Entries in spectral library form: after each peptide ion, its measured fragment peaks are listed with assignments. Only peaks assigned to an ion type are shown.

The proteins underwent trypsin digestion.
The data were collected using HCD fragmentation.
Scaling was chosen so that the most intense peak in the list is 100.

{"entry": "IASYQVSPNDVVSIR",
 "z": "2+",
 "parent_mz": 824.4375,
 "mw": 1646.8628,
 "ions": [[136.0755, 12, "imm(Y)"], [157.1332, 5, "a2"], [175.1188, 11, "y1"], [185.1282, 13, "b2"], [200.1390, 3, "internal-QV-CO"], [201.1233, 2, "internal-SI"], [223.1072, 13, "internal-SY-CO"], [228.1333, 3, "internal-QV"], [251.1016, 8, "internal-SY"], [254.1495, 9, "b3-H2O"], [272.1598, 11, "b3"], [292.1286, 15, "internal-YQ"], [327.1293, 5, "internal-PND"], [361.1497, 3, "internal-SYQ-H2O"], [375.2350, 11, "y3"], [379.1606, 13, "internal-SYQ"], [391.1982, 3, "internal-YQV"], [407.2290, 4, "a4"], [414.1600, 2, "internal-SPND"], [417.2127, 7, "b4-H2O"], [426.1976, 3, "internal-PNDV"], [435.2237, 3, "b4"], [450.1954, 8, "internal-ASYQ"], [474.3012, 7, "y4"], [478.2323, 5, "internal-SYQV"], [545.2698, 3, "b5-H2O"], [563.2814, 8, "b5"], [573.3719, 16, "y5"], [598.3273, 3, "y11-H2O²⁺"], [662.3495, 9, "b6"], [688.4045, 3, "y6"], [688.8604, 3, "y12²⁺"], [731.3713, 4, "b7-H2O"], [749.3800, 4, "b7"], [802.4393, 3, "y7"], [815.4329, 3, "parent-H2O²⁺"], [899.4933, 58, "y8"], [969.5013, 3, "y9-NH3"], [986.5248, 100, "y9"], [1085.5930, 51, "y10"], [1195.6455, 3, "y11-H2O"], [1196.6300, 8, "y11-NH3"], [1213.6525, 19, "y11"], [1376.7181, 4, "y12"], [1463.7401, 5, "y13"]]}
Confidence in the match: high, 99%

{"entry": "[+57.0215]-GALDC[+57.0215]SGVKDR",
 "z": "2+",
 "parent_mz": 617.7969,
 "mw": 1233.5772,
 "ions": [[86.0969, 43, "imm(L/I)"], [87.0557, 15, "a1"], [112.0871, 3, "imm(R-NH3)"], [133.0432, 7, "imm(C(cam))"], [157.1336, 7, "internal-AL-CO"], [158.0924, 100, "a2"], [175.1190, 41, "y1"], [185.1289, 3, "internal-AL"], [186.0873, 87, "b2"], [201.1234, 3, "internal-LD-CO"], [229.1182, 6, "internal-LD"], [248.0693, 3, "internal-C[+57.0215]S"], [276.0643, 3, "internal-DC[+57.0215]"], [290.1440, 8, "y2"], [299.1711, 7, "b3"], [389.1505, 3, "internal-LDC[+57.0215]"], [401.2133, 3, "y3-NH3"], [411.2002, 9, "y7²⁺"], [414.1981, 8, "b4"], [418.2407, 10, "y3"], [468.7143, 7, "y8²⁺"], [517.3087, 3, "y4"], [525.2551, 18, "y9²⁺"], [560.7737, 9, "y10²⁺"], [574.3301, 17, "y5"], [608.7899, 6, "parent-H2O²⁺"], [661.3621, 21, "y6"], [804.3725, 3, "y7-NH3"], [821.3925, 32, "y7"], [919.3985, 4, "y8-NH3"], [936.4198, 43, "y8"], [1049.5035, 34, "y9"], [1060.4768, 4, "b10"]]}
Confidence in the match: fairly high, 85%